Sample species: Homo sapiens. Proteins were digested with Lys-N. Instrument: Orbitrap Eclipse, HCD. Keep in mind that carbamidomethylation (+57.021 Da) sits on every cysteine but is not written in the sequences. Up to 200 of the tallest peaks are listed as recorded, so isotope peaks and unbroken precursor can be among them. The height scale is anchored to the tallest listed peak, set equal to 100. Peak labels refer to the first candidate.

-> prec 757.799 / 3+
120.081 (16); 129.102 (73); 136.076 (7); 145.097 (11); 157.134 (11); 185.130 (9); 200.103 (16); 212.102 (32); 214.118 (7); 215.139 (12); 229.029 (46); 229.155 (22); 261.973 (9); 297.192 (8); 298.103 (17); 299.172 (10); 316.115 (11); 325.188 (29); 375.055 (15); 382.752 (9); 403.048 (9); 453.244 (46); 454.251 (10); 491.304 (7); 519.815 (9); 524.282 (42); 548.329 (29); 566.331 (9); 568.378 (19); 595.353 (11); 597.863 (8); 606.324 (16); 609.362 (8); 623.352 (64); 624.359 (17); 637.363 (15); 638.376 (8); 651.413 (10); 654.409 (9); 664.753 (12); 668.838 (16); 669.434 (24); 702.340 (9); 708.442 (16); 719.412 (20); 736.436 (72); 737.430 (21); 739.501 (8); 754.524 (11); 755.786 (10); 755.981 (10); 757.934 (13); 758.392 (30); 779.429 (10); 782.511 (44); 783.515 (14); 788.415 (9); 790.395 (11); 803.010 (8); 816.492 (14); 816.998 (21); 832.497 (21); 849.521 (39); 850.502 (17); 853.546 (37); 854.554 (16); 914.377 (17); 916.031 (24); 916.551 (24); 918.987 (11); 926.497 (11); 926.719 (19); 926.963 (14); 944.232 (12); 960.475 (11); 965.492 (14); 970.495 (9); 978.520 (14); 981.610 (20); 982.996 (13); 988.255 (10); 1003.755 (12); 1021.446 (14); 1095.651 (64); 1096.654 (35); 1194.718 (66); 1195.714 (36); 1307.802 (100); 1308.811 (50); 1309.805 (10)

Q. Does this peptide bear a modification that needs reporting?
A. None to report.

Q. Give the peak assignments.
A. 229.155 y2, 568.378 b6, 669.434 b7, 782.511 b8, 853.546 b9, 981.610 b10, 491.304 b10++, 519.815 b11++, 1095.651 b12, 548.329 b12++, 1194.718 b13, 597.863 b13++, 1307.802 b14, 654.409 b14++, 816.492 b17++, 916.031 b19++, 850.502 y8-NH3, 651.413 b7-H2O, 382.752 b8-H2O++, 214.118 int GGV, 299.172 int QAV, 325.188 int LPN, 453.244 int PNIQ, 524.282 int PNIQA, 623.352 int PNIQAV, 454.251 int PNIQ isotope, 624.359 int PNIQAV isotope, 783.515 b8 isotope, 816.998 b17++ isotope, 854.554 b9 isotope, 1096.654 b12 isotope, 1195.714 b13 isotope, 1308.811 b14 isotope, 1309.805 b14 2nd isotope

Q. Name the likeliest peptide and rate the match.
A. KLLGGVTIAQGGVLPNIQAVLLP
Probability correct: 0.99

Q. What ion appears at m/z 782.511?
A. The peak at m/z 782.511 is the ion b8, which here means the first 8 residues (KLLGGVTI), charge 1+.

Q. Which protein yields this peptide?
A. Histone H2A type 1-A (H2AC1, Q96QV6), residues 96 to 118 (not unique: other genes encoding it, 2).

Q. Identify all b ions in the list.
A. b6, b7, b8, b9, b10, b11, b12, b13, b14, b17 and b19.